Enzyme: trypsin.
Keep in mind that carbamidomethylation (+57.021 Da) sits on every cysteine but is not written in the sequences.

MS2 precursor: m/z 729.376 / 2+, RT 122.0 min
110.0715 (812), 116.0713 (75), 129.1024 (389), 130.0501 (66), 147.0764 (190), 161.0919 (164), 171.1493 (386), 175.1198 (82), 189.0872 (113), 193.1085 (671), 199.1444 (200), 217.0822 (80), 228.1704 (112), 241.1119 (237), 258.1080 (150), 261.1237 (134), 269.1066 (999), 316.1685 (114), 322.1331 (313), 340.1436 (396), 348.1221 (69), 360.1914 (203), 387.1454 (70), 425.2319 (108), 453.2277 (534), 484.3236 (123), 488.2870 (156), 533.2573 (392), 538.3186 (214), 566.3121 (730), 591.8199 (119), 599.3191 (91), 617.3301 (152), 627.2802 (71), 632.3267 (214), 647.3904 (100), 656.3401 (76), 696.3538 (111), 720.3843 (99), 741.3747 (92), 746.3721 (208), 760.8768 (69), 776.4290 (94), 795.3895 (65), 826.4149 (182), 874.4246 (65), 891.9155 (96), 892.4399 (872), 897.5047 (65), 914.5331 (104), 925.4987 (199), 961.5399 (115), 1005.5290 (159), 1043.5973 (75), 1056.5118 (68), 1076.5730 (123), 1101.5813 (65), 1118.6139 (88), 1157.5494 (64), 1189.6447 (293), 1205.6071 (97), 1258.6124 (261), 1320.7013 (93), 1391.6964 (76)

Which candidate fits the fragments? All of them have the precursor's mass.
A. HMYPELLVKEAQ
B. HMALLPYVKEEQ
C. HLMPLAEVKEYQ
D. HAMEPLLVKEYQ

B, peptide HMALLPYVKEEQ. Count the b and y ions that match: 5 for A, 15 for B, 5 for C and 5 for D.

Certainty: 99%
Assigned peaks: 110.0715 = imm(H) | 130.0501 = y1-NH3 | 147.0764 = y1 | 228.1704 = internal VK | 241.1119 = a2 | 258.1080 = y2-H2O | 261.1237 = internal PY | 269.1066 = b2 | 316.1685 = internal MAL | 322.1331 = b3-H2O | 340.1436 = b3 | 360.1914 = internal PYV | 425.2319 = a4 | 453.2277 = b4 | 488.2870 = internal PYVK | 533.2573 = y4 | 538.3186 = a5 | 566.3121 = b5 | 591.8199 = b10++ | 617.3301 = internal PYVKE | 632.3267 = y5 | 656.3401 = b11++ | 746.3721 = internal PYVKEE | 795.3895 = y6 | 874.4246 = y7-H2O | 892.4399 = y7 | 897.5047 = a8 | 925.4987 = b8 | 1005.5290 = y8 | 1101.5813 = y9-NH3 | 1118.6139 = y9 | 1189.6447 = y10